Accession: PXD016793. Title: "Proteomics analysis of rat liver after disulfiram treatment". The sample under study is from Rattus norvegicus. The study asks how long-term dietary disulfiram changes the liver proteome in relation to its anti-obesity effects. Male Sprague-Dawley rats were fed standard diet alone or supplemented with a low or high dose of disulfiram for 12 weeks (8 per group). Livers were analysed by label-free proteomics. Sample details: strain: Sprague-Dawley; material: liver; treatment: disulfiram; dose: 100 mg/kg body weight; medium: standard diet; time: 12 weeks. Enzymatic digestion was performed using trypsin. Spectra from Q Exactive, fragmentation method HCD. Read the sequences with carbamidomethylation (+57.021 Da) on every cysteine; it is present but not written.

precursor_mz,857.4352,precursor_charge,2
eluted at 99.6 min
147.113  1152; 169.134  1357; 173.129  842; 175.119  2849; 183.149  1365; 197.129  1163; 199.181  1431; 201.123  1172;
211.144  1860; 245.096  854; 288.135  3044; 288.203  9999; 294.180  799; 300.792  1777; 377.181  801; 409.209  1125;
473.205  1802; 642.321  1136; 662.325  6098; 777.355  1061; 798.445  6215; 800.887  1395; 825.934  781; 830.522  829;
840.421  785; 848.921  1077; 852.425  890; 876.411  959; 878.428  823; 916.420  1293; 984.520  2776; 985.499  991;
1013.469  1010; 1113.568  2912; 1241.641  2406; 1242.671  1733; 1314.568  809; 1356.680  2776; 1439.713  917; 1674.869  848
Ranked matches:
1. LPM[+15.9949]N[+0.9840]KEWPANLDLR | 99%
Modifications: oxidation on M3 and deamidation on N4
Molecular formula: C76H120N20O23S
Monoisotopic mass: 1712.8556 Da
Mass error: +0.1 ppm
Explained intensity: 59%
Protein match: Carbamoyl-phosphate synthase [ammonia], mitochondrial (Cps1, P07756)
Position in protein: 827-840
Peak labels: 175.119 = y1; 183.149 = a2; 211.144 = b2; 245.096 = internal PM[+15.9949]; 288.203 = y2; 294.180 = b3-CH4SO; 409.209 = b4-CH4SO; 473.205 = b4; 798.445 = y7; 800.887 = y13^2+; 848.921 = p-NH3^2+; 852.425 = b7-CH4SO; 916.420 = b7; 984.520 = y8; 1013.469 = b8; 1113.568 = y9; 1241.641 = y10; 1356.680 = y11